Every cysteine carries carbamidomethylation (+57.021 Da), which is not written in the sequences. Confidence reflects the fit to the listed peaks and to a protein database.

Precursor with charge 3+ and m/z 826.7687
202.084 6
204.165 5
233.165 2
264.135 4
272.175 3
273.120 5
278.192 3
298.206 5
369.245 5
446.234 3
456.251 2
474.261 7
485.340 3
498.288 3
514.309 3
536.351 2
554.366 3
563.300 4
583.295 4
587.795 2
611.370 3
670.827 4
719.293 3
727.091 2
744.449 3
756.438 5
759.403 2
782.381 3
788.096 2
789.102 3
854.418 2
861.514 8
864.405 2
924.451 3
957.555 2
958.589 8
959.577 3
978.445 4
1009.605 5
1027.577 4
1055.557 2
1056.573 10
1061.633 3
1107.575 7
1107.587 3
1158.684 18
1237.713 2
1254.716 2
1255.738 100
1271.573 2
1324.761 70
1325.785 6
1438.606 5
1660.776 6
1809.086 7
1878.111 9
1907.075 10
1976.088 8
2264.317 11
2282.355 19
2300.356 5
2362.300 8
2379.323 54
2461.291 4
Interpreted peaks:
298.206: y2
369.245: y3
498.288: y4
611.370: y5
861.514: y7
1061.633: y9
1158.684: y10
1255.738: y11
1907.075: y17
202.084: b2
273.120: b3
782.381: b7
924.451: b9
1056.573: b10
1324.761: y12-H3PO4
1809.086: y17-H3PO4
1976.088: y18-H3PO4
474.261: b5-H3PO4
958.589: b10-H3PO4
563.300: b11-H3PO4++
204.165: int AK(+4)
485.340: int PLAAK(+4)
Best candidate: NSAK(+4)S(ph)PLAAK(+4)S(ph)PPSLHLLEAFK(+4)
Confidence: secure, 99%
Could also be: none
Mods: a SILAC label on K4, phosphorylation on S5, a SILAC label on K10, phosphorylation on S11 and a SILAC label on K22
Chemical formula: C105H162[2H]12N28O36P2
Theoretical neutral mass: 2477.2874 Da
Error: -1.3 ppm
Explained intensity: 57%
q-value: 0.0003
Species: Homo sapiens
Observed mass: 2477.284 Da
Stretches of unproven order: N1-S2, K4-S5, P6-L7, S14-L15, H16-L17, F21-K22

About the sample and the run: The sample material stems from Homo sapiens. The protein sample was treated with trypsin for digestion. Source instrument: Q Exactive HF-X. Fragment m/z values are singly charged equivalents where a charge could be assigned, and as recorded otherwise.